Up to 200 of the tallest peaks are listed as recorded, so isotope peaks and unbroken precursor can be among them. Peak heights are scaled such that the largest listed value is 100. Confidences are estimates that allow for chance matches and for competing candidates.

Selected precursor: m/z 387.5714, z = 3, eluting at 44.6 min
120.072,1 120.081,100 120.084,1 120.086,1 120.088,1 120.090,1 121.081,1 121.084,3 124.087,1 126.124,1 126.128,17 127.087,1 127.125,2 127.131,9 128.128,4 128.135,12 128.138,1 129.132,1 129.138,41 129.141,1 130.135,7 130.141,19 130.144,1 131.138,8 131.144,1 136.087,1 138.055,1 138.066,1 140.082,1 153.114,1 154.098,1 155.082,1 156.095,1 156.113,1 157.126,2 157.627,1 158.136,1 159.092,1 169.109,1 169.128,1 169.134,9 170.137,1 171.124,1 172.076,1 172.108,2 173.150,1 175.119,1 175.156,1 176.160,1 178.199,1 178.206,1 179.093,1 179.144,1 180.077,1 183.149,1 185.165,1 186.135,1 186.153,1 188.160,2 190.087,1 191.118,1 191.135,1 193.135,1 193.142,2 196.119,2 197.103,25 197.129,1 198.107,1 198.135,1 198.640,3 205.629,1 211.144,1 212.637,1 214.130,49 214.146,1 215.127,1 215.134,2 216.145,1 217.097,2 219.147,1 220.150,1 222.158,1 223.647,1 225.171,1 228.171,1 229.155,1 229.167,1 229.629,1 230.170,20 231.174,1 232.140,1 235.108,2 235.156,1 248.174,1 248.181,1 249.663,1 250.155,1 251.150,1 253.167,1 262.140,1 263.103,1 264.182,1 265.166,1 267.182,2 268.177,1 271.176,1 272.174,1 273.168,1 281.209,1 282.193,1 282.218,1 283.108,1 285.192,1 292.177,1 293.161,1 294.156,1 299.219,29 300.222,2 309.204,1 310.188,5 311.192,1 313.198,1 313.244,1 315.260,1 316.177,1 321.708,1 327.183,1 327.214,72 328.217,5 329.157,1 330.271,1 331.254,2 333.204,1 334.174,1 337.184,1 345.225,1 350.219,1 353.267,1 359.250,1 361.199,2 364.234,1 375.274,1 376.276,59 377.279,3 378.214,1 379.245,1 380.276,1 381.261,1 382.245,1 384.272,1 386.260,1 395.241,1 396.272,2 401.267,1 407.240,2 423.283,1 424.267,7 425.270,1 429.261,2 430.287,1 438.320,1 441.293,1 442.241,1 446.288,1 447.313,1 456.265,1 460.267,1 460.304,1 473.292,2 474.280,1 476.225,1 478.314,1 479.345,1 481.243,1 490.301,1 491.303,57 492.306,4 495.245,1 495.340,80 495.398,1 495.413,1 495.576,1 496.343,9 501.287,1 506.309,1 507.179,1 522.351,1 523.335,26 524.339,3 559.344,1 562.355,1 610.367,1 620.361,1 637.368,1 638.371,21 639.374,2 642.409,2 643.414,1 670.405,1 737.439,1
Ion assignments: 376.276 [y1+ +K[TMT6plex]], 491.303 [y2+ +D], 638.371 [y3+ +F], 737.439 [y4+ +V], 214.130 [b2+ +GR], 327.214 [b3+ +I], 424.267 [b4+ +P], 212.637 [b4++], 523.335 [b5+ +V], 670.405 [b6+ +F], 359.250 [y1-NH3+], 473.292 [y2-H2O+], 474.280 [y2-NH3+], 620.361 [y3-H2O+], 196.119 [b2-H2O+], 197.103 [b2-NH3+], 309.204 [b3-H2O+], 310.188 [b3-NH3+], 407.240 [b4-NH3+], 506.309 [b5-NH3+], 253.167 [b5-H2O++], 186.135 [a2+], 299.219 [a3+], 396.272 [a4+], 495.340 [a5+], 642.409 [a6+], 169.134 [internal PV-CO], 183.149 [internal IP-CO], 197.129 [internal PV], 211.144 [internal IP], 235.108 [internal FD-CO], 263.103 [internal FD], 120.081 [imm(F)], 230.170 [intact tag], 126.124 [reporter], 126.128 [reporter], 127.125 [reporter], 127.131 [reporter], 128.128 [reporter], 128.135 [reporter], 128.138 [reporter], 129.132 [reporter], 129.138 [reporter], 129.141 [reporter], 130.135 [reporter], 130.141 [reporter], 130.144 [reporter], 131.138 [reporter], 131.144 [reporter], 170.137 [internal PV-CO isotope], 198.107 [b2-NH3+ isotope], 215.134 [b2+ isotope], 231.174 [intact tag isotope], 300.222 [a3+ isotope], 311.192 [b3-NH3+ isotope], 328.217 [b3+ isotope], 377.279 [y1+ isotope], 425.270 [b4+ isotope], 492.306 [y2+ isotope], 524.339 [b5+ isotope], 639.374 [y3+ isotope], 643.414 [a6+ isotope]
Top hit: GRIPVFDK[TMT6plex] 50%; or GRLPVFDK[TMT6plex] 50%
Leucine and isoleucine cannot be told apart here.

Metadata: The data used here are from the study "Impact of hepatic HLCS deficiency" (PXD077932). Taxon: Mus musculus. Proteins were subjected to digestion with trypsin. The fragmentation method was HCD, and the measurements were made on Orbitrap Fusion Lumos.